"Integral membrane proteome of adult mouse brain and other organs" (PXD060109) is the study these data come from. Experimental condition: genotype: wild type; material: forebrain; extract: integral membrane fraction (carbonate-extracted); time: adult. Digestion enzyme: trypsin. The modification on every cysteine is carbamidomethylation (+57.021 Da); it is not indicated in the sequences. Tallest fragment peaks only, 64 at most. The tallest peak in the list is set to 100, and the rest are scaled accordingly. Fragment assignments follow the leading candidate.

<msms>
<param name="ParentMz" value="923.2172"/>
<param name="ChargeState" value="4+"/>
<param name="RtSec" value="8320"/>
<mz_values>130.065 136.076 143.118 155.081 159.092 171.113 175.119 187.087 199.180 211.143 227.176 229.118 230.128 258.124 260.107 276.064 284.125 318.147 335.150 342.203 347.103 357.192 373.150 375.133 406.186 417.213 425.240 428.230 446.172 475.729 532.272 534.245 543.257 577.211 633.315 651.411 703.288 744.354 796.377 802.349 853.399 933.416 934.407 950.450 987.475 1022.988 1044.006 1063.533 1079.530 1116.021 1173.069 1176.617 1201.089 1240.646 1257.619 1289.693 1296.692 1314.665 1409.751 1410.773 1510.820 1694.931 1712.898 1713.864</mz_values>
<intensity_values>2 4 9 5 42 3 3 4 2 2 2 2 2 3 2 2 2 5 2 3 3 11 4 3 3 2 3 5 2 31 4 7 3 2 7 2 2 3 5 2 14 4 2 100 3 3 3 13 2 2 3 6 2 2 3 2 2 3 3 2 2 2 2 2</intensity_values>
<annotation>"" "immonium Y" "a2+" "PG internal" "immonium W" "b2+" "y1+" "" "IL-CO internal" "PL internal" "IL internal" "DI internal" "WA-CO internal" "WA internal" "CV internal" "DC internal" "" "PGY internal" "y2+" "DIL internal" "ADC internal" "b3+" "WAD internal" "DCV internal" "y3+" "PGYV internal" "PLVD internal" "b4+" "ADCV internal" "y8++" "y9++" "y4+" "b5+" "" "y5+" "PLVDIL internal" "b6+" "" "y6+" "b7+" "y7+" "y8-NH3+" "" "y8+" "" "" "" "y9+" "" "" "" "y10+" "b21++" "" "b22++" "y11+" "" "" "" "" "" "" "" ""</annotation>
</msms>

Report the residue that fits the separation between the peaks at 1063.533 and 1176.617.
Observed difference: 113.084. Matching residue: leucine or isoleucine (L/I). Residue mass: 113.084.

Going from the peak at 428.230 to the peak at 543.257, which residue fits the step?
Peak-to-peak difference 115.027; matches aspartate (D), residue mass 115.027.

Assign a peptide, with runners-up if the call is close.
GLWADCVMATGLYHCKPLVDILILPGYVQACR
ID confidence: 99%
Other candidates: none

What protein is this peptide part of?
Claudin-11 (Cldn11, Q60771), residues 51 to 82.

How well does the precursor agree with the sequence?
Compared with the calculated m/z (923.2170), the error amounts to +0.2 ppm.

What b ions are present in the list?
b2, b3, b4, b5, b6, b7, b21 and b22.

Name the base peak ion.
m/z 950.450 is y8+: the last 8 residues (PGYVQACR), charge 1+.